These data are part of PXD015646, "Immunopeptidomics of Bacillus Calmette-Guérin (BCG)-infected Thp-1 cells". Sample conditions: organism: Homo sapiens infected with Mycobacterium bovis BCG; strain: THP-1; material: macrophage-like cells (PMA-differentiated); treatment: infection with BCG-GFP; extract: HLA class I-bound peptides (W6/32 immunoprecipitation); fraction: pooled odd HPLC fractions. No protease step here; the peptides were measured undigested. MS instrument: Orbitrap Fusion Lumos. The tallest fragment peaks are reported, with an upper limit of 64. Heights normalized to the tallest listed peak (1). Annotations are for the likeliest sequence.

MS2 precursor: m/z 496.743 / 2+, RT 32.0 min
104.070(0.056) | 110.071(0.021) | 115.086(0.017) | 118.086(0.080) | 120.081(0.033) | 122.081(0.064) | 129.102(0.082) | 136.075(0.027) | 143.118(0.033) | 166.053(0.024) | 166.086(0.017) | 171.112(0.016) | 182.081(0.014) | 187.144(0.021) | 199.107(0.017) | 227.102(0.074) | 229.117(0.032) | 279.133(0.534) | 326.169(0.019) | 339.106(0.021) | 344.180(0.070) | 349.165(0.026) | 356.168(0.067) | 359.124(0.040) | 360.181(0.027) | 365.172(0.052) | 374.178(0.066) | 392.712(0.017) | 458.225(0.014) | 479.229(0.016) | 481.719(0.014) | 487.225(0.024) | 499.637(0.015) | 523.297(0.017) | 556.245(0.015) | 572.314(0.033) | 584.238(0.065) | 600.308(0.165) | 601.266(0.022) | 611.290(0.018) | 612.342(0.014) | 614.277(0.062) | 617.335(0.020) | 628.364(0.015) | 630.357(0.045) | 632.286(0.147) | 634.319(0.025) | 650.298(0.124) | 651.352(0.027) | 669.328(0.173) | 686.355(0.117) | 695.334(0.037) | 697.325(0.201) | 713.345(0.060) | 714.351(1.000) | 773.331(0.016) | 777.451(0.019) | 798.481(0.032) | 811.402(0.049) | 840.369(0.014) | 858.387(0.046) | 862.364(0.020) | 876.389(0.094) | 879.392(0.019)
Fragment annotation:
y1+ +Y: 182.081
y2+ +P: 279.133
y8+: 879.392
b2+ +IG: 171.112
b6+: 600.308
b7+ +N: 714.351
b8+ +P: 811.402
y8-NH3+: 862.364
b7-NH3+: 697.325
b7-NH3++: 349.165
a2+: 143.118
a6+: 572.314
a7+: 686.355
Imm-Y: 136.075
Proposed sequence: IGRSGENPY
Probability: 0.98
Modified residues: none; Molecular formula: C42H65N13O15; Backbone bonds with an ion: 5 of 8; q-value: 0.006; Order not shown by the fragments: R3-E6